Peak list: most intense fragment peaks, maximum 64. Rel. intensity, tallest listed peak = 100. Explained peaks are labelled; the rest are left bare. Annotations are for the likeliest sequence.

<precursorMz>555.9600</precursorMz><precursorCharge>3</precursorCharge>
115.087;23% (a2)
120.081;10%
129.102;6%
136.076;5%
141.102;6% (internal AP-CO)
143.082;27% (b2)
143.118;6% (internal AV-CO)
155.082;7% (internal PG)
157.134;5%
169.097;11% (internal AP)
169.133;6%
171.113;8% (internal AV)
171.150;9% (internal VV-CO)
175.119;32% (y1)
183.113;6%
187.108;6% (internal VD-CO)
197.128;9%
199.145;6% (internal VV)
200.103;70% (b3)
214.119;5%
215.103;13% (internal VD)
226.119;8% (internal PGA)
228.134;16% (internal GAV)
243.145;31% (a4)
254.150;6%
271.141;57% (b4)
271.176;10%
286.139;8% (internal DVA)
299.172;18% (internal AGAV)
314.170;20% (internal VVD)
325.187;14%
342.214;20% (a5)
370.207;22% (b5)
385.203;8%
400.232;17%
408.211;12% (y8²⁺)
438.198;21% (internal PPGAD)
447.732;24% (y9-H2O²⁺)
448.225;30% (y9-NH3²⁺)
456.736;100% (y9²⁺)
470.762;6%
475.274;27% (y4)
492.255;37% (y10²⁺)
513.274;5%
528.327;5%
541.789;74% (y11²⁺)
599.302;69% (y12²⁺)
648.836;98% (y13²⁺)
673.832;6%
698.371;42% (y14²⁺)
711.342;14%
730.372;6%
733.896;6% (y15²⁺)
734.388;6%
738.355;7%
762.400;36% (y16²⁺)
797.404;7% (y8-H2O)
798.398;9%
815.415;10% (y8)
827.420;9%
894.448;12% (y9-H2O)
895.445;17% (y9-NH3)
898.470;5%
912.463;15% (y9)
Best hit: AAGAVVDVAPPGADGSRR 99%
Mods: none
Theoretical neutral mass: 1664.8594 Da
Precursor mass error: -0.8 ppm
Matched intensity: 85%
Source protein: 3-phosphoshikimate 1-carboxyvinyltransferase (aroA, Q0RD35)
Protein positions: 220-237
Species: Frankia alni
Order not fixed by the main ion series: P11-D14, G15-R17

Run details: The sample analysed here came from Frankia alni ACN14a. The sample: strain: ACN14a. Protein digestion was performed with trypsin. Mass spectrometer: Q Exactive.